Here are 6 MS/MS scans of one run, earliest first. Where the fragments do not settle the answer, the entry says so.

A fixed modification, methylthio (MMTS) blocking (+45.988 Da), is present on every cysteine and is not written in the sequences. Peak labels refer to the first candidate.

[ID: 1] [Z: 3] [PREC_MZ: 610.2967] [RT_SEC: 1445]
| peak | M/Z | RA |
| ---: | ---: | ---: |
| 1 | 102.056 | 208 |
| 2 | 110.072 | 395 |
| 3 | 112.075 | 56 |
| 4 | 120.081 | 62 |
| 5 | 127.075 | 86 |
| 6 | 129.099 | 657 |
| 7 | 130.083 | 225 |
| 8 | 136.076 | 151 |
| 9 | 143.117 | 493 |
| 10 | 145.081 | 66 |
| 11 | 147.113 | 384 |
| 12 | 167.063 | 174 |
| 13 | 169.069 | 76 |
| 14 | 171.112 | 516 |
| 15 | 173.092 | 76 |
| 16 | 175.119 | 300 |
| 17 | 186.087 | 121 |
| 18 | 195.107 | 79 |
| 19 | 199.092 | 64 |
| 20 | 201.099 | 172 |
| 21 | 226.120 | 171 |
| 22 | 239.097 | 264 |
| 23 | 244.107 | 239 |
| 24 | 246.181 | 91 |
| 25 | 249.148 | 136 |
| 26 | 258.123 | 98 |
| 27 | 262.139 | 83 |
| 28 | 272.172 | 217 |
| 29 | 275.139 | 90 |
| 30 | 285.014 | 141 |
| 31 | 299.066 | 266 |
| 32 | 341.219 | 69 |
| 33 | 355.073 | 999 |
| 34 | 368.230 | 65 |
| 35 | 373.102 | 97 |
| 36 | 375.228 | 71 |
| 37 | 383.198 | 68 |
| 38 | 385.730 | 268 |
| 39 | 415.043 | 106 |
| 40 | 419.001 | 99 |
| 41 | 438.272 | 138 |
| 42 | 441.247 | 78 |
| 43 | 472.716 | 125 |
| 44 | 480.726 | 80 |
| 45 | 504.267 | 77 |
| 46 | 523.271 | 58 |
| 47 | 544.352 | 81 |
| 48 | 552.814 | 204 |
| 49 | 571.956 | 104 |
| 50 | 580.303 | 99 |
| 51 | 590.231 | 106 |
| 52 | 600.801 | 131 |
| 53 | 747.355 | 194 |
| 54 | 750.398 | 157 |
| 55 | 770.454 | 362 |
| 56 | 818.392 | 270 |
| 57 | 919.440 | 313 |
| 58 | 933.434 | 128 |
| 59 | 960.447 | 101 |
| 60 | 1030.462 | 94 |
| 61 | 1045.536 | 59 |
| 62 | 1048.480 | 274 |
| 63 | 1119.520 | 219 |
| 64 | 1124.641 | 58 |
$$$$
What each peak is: no ion series assigned
Match: unidentified

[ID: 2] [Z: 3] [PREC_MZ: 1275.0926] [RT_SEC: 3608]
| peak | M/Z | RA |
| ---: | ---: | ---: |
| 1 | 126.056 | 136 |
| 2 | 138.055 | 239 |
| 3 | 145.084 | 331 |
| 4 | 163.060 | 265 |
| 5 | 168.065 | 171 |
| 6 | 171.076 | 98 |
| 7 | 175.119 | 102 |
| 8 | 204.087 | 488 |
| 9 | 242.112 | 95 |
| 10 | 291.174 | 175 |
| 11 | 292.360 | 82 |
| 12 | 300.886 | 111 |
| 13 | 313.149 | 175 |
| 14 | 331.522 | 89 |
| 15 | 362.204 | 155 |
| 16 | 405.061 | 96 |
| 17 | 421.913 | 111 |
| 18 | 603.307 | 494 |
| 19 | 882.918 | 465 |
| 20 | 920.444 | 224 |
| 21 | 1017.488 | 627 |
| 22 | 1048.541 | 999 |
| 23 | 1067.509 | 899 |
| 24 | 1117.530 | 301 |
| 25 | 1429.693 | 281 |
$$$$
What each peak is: no ion series assigned
Match: unidentified

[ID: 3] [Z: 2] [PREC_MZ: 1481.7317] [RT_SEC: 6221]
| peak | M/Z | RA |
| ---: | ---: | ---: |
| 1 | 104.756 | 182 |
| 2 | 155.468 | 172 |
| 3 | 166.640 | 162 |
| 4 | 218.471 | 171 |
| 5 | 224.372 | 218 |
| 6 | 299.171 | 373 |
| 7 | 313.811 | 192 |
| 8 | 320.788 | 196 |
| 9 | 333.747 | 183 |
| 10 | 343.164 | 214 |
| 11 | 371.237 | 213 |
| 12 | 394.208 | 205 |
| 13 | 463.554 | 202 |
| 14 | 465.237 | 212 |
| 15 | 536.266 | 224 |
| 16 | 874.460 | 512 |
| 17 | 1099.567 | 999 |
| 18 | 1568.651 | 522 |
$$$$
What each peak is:
299.171 → b3+
394.208 → internal-PQPA
465.237 → y5+
536.266 → y6+
874.460 → y10+
1099.567 → y12+
Match: QVAVPSGTTVSTASFSEDVPQPAAVASSGSK
Probability correct: 60%

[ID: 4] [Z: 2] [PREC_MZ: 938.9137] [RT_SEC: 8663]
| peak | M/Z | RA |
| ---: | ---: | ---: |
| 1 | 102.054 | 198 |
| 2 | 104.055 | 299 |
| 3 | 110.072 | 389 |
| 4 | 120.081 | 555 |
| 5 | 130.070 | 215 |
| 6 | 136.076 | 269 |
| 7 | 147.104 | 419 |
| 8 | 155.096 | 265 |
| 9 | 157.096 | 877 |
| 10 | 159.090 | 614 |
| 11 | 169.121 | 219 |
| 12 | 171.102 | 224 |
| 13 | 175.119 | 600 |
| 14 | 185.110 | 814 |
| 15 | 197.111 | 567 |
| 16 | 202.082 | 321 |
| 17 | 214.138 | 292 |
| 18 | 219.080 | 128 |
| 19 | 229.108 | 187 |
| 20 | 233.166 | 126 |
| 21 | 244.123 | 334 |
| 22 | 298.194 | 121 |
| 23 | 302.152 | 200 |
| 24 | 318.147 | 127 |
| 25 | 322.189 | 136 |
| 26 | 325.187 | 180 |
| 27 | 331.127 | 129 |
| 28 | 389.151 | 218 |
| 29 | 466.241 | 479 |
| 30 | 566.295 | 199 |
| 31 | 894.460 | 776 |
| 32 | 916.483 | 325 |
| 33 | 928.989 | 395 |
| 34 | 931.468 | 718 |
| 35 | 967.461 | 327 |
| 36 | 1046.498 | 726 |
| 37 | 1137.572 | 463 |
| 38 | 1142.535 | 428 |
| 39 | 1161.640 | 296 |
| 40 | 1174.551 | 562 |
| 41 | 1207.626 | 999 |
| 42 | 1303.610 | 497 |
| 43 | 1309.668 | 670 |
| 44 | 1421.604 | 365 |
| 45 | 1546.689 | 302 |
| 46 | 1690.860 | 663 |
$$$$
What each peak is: no ion series assigned
Match: no peptide assigned

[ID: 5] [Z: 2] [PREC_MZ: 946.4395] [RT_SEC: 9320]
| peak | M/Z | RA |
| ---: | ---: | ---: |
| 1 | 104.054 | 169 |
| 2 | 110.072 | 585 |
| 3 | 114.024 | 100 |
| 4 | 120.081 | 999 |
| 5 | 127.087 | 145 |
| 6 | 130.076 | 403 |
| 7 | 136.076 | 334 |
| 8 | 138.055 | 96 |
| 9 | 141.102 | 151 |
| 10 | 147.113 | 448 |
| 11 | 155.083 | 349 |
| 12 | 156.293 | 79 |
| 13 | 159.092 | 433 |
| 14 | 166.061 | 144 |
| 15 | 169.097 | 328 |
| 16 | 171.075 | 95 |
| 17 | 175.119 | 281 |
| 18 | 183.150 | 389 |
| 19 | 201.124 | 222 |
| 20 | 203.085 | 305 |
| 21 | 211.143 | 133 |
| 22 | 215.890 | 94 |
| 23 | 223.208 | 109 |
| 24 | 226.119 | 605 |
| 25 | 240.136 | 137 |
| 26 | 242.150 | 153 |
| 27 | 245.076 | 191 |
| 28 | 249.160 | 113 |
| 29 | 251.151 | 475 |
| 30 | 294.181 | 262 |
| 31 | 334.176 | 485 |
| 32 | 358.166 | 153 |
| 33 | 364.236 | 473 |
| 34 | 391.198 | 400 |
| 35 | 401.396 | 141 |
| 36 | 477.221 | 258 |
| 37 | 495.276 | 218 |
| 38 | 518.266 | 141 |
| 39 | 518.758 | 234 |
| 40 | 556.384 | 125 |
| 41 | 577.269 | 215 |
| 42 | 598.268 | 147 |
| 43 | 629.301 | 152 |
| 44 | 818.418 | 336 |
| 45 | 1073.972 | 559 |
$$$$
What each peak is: no ion series assigned
Match: not identified

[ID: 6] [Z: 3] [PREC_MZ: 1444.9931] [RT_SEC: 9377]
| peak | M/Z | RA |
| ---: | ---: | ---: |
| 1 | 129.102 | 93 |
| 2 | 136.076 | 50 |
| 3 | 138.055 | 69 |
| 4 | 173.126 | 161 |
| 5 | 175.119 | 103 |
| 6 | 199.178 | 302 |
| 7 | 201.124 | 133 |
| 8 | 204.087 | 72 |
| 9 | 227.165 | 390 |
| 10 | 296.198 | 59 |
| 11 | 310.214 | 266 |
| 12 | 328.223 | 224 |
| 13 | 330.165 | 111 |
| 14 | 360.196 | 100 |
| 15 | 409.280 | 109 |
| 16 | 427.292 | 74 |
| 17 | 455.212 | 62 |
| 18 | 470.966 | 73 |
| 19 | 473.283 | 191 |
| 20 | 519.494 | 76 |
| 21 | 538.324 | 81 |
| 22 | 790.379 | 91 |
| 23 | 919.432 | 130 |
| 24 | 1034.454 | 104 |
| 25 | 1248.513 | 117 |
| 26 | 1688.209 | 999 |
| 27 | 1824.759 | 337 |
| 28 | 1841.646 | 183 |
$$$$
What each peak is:
175.119 → y1+
199.178 → a2+
201.124 → internal-TV
310.214 → b3-H2O+
328.223 → b3+
330.165 → internal-TVE
360.196 → y3+
409.280 → b4-H2O+
427.292 → b4+
455.212 → internal-PDEL
473.283 → y4+
538.324 → b5-H2O+
790.379 → y7+
919.432 → y8+
1034.454 → y9+
1841.646 → y16+
Match: LITVEEGSEPDELITVLGEKPELPECSDDDDEMADIANR
Probability correct: 60%

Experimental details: The sample was sourced from Gallus gallus. Recorded for this sample: strain: specific-pathogen-free White Leghorn; material: spleen; time: 4 days post-infection. Proteins were digested with trypsin. The instrument used was Q Exactive.